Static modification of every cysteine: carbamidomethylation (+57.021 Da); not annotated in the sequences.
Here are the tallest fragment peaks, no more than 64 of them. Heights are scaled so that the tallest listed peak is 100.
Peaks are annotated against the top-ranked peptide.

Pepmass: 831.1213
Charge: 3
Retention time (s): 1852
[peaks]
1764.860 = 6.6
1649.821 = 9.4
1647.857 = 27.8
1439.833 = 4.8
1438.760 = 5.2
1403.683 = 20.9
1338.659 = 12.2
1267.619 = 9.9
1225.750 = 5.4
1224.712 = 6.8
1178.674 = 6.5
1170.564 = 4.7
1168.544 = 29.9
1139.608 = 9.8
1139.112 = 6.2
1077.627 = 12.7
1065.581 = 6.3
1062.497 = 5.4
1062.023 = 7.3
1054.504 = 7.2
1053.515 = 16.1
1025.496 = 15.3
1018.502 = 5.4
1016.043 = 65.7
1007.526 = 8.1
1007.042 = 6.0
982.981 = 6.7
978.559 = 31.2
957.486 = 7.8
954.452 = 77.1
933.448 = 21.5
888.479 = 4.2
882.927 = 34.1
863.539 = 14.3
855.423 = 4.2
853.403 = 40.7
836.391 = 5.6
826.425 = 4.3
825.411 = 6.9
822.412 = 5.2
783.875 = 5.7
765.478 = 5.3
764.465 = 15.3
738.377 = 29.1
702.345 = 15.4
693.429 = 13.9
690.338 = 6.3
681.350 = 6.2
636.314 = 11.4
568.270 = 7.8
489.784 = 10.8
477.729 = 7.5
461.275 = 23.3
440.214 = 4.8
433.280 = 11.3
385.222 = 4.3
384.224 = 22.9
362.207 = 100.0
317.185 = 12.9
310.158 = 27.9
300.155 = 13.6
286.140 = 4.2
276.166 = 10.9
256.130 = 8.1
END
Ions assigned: 256.130 [internal PAS]; 276.166 [y2]; 286.140 [internal AVD]; 362.207 [b3]; 384.224 [internal PASK]; 433.280 [a4]; 461.275 [b4]; 477.729 [y8²⁺]; 568.270 [y4]; 681.350 [y5]; 738.377 [y6]; 853.403 [y7]; 888.479 [y16²⁺]; 954.452 [y8]; 1007.042 [y19-H2O²⁺]; 1007.526 [y19-NH3²⁺]; 1016.043 [y19²⁺]; 1053.515 [y9]; 1065.581 [y20²⁺]; 1139.112 [y21²⁺]; 1139.608 [y21²⁺ isotope]; 1168.544 [y10]; 1267.619 [y11]; 1338.659 [y12]; 1647.857 [y15]
First choice: TLFVPASKPLVAVDVTN[Deamidated]GLYETR (firm)
Mods: deamidation on N17
Molecular formula: C114H183N27O35
Mass error: +2.0 ppm
Explained intensity: 57%
Bonds covered: 15 of 22
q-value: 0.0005
Organism: Myxococcus xanthus
Measured neutral mass: 2490.342 Da

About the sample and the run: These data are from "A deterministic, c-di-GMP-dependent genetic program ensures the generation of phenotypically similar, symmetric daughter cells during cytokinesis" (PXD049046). Source organism: Myxococcus xanthus. The sample: material: cells; treatment: biotin 100 µM and cephalexin 35 µg/ml; time: 4 h; medium: 1% CTT liquid medium; extract: streptavidin enrichment of biotinylated proteins, on-bead tryptic digest. The digest was prepared with trypsin. Fragmentation was carried out by HCD, with Orbitrap Exploris 480 as the instrument.